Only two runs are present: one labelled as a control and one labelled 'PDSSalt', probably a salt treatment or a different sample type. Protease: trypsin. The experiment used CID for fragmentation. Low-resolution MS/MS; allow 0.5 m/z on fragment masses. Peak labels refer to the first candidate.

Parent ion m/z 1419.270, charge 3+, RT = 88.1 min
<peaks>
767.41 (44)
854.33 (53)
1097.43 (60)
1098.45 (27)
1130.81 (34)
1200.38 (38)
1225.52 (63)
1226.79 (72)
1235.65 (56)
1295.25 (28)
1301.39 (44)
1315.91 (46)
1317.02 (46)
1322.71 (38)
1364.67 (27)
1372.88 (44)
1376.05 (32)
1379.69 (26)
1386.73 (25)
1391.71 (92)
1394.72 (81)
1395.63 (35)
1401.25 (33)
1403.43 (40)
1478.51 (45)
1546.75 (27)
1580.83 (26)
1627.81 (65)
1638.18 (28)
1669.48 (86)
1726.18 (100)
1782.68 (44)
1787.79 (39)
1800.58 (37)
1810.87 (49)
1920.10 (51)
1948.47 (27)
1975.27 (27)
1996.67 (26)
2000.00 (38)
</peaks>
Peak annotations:
767.41: y7
854.33: y8 +S
1097.43: y10 +DQ
1225.52: y11 +Q
1130.81: y20 2+
1235.65: y22 2+ +PI
1315.91: y23 2+ +C(+57.02)
1372.88: y24 2+ +D
1478.51: y26 2+ +PL
1546.75: y27 2+ +H
1669.48: y29 2+ +MN
1726.18: y30 2+ +L
1200.38: b20 2+
1638.18: b28 2+
1810.87: b31 2+ +QSM
1948.47: b34 2+ +AFG
1782.68: y31 2+ or y16-NH3
1920.10: b33 2+ or y33 2+
1975.27: b35-NH3 2+ or b35-H2O 2+
1098.45: y10 isotope
Rank 1: EGVMEFLLMNHPLDC(+57.02)PIC(+57.02)DQGGEC(+57.02)DLQDQSMAFGADR (prob. 0.99)
Theoretical neutral mass: 4254.7883 Da; Matched intensity: 53%; Backbone bonds with an ion: 16 of 36; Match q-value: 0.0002; Observed mass: 4254.788 Da